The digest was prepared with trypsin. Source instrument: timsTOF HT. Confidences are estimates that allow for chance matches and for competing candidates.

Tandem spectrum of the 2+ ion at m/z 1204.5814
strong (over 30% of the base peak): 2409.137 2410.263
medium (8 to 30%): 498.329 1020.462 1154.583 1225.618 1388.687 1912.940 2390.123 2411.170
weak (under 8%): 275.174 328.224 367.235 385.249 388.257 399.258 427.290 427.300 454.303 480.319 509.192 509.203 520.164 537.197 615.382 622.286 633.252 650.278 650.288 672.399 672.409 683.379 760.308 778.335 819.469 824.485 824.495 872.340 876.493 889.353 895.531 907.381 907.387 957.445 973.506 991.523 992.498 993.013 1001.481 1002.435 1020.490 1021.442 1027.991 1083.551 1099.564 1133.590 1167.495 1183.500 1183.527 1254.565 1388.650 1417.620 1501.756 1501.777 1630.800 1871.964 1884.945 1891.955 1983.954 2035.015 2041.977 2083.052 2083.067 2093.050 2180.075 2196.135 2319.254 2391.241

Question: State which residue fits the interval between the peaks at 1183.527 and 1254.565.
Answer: It works out to 71.038, which fits alanine (A) (residue mass 71.037).

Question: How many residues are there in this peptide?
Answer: Length: 21 residues.

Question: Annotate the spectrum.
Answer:
275.174 → y2+
388.257 → y3+
509.203 → a5+
520.164 → b5-NH3+
537.197 → b5+
615.382 → y5+
622.286 → a6+
633.252 → b6-NH3+
650.278 → b6+
672.409 → y6+
778.335 → b7+
819.469 → y7+
876.493 → y8+
907.381 → b8+
973.506 → y9-H2O+
991.523 → y9+
1020.462 → b9+
1154.583 → y10+
1183.527 → b10+
1225.618 → y11+
1254.565 → b11+
1388.687 → y12+
1417.620 → b12+
1501.777 → y13+
1630.800 → y14+
1871.964 → y16+
2035.015 → y17+

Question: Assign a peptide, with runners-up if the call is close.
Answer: DNSGYLQEIYAYDGFGNIIQK [near certain, 99%]

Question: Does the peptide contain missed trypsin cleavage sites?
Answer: None present.

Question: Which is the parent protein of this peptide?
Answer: Teneurin-like YD-shell domain-containing protein (D1632_10710, A0A3M7LBY0), residues 423 to 443.

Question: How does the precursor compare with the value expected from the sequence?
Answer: The expected m/z is 1204.5739, making the error +6.2 ppm.

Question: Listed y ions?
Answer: y2, y3, y5, y6, y7, y8, y9, y10, y11, y12, y13, y14, y16 and y17.